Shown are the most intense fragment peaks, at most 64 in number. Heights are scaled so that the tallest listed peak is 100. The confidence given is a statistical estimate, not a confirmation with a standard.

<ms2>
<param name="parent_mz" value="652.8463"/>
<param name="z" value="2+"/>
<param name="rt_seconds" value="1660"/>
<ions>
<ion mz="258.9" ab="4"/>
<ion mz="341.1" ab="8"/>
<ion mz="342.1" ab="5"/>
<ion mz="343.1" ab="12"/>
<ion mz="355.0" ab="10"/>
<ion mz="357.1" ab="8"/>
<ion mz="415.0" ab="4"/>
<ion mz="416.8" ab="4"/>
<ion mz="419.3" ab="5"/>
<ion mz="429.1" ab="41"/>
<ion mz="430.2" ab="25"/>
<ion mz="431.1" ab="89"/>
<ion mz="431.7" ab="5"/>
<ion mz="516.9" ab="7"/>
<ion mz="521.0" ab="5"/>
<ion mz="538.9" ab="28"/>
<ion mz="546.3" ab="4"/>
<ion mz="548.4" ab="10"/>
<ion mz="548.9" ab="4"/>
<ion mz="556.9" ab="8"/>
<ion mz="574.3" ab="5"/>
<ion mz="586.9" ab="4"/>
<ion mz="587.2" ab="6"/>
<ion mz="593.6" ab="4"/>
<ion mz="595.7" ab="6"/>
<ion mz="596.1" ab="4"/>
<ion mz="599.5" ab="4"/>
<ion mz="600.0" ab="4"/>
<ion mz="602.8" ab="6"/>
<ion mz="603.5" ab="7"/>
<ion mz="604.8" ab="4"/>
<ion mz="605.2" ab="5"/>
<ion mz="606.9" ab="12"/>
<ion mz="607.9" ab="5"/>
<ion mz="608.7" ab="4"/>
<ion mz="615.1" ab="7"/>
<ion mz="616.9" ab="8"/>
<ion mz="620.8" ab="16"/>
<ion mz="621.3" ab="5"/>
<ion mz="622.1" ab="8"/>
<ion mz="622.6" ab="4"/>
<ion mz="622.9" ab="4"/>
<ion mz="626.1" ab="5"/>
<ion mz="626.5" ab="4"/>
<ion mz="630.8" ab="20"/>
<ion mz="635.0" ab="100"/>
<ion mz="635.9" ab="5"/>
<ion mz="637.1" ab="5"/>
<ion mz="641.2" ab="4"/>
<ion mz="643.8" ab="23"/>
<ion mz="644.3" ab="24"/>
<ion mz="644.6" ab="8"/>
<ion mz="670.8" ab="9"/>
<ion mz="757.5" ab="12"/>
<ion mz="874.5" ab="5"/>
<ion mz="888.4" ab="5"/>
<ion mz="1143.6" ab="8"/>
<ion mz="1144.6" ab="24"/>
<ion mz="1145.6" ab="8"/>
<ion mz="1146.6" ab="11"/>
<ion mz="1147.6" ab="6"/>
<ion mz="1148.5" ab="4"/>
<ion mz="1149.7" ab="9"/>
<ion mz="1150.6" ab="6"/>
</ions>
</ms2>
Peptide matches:
1. [+304.2071]-NEPTQQQR: doubtful
Measured neutral mass: 1303.678 Da
Annotated peaks:
b1	419.3
y3	431.1
b2	548.4
parent-H2O++	644.3
y6	757.5
b5	874.5

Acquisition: Source species: Homo sapiens. OOPS (AGPC phase partition) interfaces and inputs solubilised in RapiGest, reduced, alkylated, trypsin digested, TMTpro labelled, high-pH reverse-phase fractionated; nano-LC C18 on Orbitrap Eclipse, DDA with TMT MS2/MS3. Experimental condition: material: cultured cells; extract: OOPS interface (RNA-bound proteins); mixed conditions: mesothelioma patient-derived cell lines 7T, 8T, 13T and healthy primary control cells. Digestion: trypsin. Precursor fragmentation: CID. Expect fragment mass errors of up to 0.5 m/z.